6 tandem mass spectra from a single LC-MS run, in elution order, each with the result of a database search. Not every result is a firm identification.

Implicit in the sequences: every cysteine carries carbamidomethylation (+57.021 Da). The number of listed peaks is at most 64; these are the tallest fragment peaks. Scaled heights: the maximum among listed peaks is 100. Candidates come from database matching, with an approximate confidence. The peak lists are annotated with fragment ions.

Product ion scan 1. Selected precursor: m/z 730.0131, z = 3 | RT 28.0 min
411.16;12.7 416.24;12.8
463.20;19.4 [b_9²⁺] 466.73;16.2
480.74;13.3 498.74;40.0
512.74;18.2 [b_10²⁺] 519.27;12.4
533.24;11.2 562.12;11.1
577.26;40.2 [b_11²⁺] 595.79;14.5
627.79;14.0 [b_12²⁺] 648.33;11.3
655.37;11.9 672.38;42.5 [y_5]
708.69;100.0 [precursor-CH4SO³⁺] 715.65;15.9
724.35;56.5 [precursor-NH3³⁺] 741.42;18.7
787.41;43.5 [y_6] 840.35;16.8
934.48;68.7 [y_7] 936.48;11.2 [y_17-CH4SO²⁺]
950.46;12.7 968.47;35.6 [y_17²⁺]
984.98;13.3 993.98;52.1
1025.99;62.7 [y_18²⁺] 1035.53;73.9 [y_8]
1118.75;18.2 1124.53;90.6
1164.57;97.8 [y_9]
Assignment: HS(+27.99)GRPGGM(+15.99)TVETFDQLQQR
Reliability: 0.20
Other candidates: HS(+27.99)GRP(+15.99)GGMTVETFDQLQQR, 0.15
Too few site-determining ions to place the modification firmly.

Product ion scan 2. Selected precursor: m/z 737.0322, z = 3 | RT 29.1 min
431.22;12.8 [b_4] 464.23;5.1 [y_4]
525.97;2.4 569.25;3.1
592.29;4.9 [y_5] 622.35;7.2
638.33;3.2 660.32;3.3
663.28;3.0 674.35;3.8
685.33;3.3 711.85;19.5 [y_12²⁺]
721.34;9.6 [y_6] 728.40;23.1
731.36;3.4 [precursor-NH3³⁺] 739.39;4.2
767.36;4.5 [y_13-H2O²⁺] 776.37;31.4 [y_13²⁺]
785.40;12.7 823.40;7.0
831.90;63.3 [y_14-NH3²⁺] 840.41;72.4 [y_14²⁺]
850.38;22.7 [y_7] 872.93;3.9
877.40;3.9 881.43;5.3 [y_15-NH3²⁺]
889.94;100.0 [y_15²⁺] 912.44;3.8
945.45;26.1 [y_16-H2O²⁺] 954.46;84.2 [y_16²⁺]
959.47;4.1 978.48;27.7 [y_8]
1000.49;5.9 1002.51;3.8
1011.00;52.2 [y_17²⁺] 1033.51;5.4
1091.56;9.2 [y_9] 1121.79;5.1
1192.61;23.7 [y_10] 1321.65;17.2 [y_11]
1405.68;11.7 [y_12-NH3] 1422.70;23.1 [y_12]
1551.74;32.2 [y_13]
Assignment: STLEVQETETLKEEQSTEK
Reliability: 0.99
Backbone bonds with an ion: 14 of 18 | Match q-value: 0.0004 | Taxon: Arabidopsis thaliana | Stretches of unproven order: S1-T2, S16-K19

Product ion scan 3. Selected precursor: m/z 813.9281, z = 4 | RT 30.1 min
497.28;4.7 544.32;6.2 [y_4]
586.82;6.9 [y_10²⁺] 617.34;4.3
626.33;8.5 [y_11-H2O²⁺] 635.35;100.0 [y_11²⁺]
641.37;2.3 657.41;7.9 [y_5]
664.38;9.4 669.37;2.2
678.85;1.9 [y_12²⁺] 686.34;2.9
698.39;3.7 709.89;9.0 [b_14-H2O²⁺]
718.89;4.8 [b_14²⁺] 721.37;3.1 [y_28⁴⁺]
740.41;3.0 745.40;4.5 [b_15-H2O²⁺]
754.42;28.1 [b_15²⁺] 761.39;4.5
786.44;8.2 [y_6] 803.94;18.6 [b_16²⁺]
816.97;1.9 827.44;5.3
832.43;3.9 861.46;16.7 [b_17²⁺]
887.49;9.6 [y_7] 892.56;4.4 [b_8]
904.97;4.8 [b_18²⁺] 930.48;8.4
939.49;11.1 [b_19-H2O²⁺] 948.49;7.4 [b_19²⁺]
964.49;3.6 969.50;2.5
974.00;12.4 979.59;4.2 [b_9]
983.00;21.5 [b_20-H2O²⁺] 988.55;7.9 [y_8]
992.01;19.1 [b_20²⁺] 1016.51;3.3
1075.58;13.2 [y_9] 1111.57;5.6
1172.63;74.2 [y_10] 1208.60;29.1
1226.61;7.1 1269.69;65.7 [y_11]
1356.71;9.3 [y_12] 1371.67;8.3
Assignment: KQLKPTPVSPDGSTAVDSSSPPSTTELQIQR picked at isotope +1
Reliability: 0.99
Backbone bonds with an ion: 17 of 30 | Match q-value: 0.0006 | Stretches of unproven order: K1-L3, K4-V8, P10-T14, Q28-R31

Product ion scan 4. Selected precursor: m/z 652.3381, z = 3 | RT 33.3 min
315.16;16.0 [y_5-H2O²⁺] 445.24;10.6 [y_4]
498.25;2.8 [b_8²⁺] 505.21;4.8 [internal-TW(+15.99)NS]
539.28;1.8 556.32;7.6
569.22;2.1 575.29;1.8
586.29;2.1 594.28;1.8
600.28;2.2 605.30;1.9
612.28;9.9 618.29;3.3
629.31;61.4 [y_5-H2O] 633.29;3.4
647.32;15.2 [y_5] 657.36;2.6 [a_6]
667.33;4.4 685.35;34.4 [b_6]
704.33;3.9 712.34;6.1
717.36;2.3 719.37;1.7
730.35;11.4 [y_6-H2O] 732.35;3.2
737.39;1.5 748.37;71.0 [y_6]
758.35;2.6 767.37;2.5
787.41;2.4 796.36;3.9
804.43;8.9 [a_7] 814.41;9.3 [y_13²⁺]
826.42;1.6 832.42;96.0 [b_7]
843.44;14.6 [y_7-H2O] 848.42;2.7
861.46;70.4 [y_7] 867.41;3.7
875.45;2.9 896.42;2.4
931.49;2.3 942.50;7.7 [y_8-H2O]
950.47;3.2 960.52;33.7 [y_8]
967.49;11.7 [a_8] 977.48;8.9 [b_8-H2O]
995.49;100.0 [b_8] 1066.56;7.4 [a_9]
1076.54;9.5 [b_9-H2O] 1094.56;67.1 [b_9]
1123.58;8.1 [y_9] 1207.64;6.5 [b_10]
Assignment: KAQVEEFYVITW(+15.99)NSPK
Reliability: 0.75

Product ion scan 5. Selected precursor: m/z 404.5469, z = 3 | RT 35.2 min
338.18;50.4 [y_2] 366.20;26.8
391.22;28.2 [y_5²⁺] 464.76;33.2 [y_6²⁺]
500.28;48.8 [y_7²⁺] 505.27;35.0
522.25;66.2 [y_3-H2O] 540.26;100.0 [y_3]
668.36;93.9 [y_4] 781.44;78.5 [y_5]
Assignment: DPAFLKW(+15.99)YR
Reliability: 0.90
Backbone bonds with an ion: 6 of 8 | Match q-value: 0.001 | Stretches of unproven order: D1-P2, Y8-R9

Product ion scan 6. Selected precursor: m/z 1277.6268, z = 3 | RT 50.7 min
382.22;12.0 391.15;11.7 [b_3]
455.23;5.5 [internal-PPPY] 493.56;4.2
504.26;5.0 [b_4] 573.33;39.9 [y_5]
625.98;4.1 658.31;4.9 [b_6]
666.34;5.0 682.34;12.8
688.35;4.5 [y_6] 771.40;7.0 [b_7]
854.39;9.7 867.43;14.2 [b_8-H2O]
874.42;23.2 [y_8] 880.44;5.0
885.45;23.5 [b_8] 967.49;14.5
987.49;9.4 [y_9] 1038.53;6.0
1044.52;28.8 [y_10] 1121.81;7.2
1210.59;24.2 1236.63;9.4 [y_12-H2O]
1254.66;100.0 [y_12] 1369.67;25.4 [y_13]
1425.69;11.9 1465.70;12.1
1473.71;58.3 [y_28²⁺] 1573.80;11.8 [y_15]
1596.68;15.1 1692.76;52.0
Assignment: ATW(+31.99)LPGLNPPPYLDGNLAGDYGFDPLGLGEDPESLK
Reliability: 0.35

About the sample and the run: The sample analysed here came from Arabidopsis thaliana. The study asks how loss of ABC1 atypical kinases changes the protein composition of chloroplast plastoglobules and thylakoids in Arabidopsis. Wild type and null mutants abc1k1, abc1k3 and abc1k6 were grown on soil, and plastoglobule and thylakoid proteins were separated on two gels (biological replicates). Each lane was cut into gel slices and analysed by label-free LC-MS/MS. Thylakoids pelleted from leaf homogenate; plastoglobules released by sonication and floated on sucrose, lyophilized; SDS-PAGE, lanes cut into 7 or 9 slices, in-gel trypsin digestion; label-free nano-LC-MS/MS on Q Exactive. Conditions of this sample: strain: Col-0; time: 2.5 weeks growth; medium: soil, 16 hour photoperiod. The proteins had been digested by trypsin. Tandem mass spectra were obtained on Q Exactive.